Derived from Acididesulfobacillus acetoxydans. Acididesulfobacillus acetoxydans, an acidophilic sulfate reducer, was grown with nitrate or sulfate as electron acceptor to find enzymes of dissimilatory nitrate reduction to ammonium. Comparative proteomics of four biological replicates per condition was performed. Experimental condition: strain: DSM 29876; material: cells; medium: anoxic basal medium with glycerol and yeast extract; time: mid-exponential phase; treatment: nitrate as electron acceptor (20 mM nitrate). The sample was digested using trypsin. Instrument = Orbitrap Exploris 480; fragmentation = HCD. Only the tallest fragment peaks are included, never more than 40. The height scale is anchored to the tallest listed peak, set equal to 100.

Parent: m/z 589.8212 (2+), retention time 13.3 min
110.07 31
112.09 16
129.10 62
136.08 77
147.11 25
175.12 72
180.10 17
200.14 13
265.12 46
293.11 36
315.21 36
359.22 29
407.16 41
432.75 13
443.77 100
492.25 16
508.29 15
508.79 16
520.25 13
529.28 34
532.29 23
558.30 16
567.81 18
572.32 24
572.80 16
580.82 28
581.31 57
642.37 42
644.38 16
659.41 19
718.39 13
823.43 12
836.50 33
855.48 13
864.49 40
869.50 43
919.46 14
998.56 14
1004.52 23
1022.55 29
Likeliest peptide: YENILNTRR
Match confidence: 99%
PTMs: none; Elemental formula: C50H83N17O16; Calculated monoisotopic mass: 1177.6204 Da; Precursor error: +6.3 ppm; Share of listed intensity explained: 59%; Cleavages seen: 5 of 8; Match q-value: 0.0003; Order not shown by the fragments: L5-R8
Peak assignments: 112.09 [imm. R-NH3] | 136.08 [imm. Y] | 175.12 [y_1] | 265.12 [a_2] | 293.11 [b_2] | 407.16 [b_3] | 443.77 [y_7++] | 492.25 [a_4] | 508.29 [y_8++] | 508.79 [y_8++ isotope] | 520.25 [b_4] | 529.28 [y_4-NH3] | 580.82 [parent-H2O++] | 581.31 [parent-NH3++] | 642.37 [y_5-NH3] | 659.41 [y_5] | 869.50 [y_7-NH3] | 998.56 [y_8-NH3] | 1004.52 [b_8]